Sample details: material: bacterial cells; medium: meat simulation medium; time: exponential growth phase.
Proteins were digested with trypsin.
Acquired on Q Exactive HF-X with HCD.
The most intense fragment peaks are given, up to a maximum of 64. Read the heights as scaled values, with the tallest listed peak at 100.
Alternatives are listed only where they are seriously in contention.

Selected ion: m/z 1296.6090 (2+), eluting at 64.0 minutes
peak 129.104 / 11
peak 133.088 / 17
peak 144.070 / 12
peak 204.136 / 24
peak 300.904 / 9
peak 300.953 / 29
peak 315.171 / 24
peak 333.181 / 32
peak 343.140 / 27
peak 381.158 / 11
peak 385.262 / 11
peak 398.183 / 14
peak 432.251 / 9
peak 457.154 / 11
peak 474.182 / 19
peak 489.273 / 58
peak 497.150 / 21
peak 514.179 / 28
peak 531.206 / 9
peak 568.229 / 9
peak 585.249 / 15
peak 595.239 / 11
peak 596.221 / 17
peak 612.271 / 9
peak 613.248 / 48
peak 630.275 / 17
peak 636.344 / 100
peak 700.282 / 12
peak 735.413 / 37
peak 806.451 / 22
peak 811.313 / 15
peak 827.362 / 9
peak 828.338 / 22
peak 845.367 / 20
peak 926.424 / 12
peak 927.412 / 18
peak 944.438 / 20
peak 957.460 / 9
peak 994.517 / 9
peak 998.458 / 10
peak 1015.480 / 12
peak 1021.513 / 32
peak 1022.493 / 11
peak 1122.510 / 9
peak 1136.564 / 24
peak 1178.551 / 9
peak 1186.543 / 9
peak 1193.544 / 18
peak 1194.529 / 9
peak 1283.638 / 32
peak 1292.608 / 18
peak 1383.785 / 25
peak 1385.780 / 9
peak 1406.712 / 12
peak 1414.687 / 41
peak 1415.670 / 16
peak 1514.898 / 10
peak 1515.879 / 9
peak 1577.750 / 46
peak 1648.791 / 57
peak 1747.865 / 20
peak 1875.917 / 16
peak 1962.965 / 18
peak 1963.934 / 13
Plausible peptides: {"NGGNMGVSGAVAYMFDNTAVFGVEGK": "high, 99%"}
Modifications: none
Calculated monoisotopic mass: 2591.1785 Da
Intensity explained: 68%
Bond coverage: 18 of 25
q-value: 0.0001
Protein's organism: Carnobacterium maltaromaticum
What each peak is: y_1-H2O (129.104); y_2 (204.136); y_3-H2O (315.171); y_3 (333.181); b_4 (343.140); y_4 (432.251); b_5-NH3 (457.154); b_5 (474.182); y_5 (489.273); b_6-NH3 (514.179); b_6 (531.206); b_7-NH3 (613.248); b_7 (630.275); y_6 (636.344); b_8-NH3 (700.282); y_7 (735.413); y_8 (806.451); b_10-H2O (827.362); b_10-NH3 (828.338); b_10 (845.367); b_11-H2O (926.424); b_11-NH3 (927.412); b_11 (944.438); b_12-NH3 (998.458); b_12 (1015.480); y_11 (1136.564); b_13 (1178.551); y_12 (1283.638); y_13 (1414.687); y_14 (1577.750); y_15 (1648.791); y_16 (1747.865); y_18 (1875.917); y_19 (1962.965)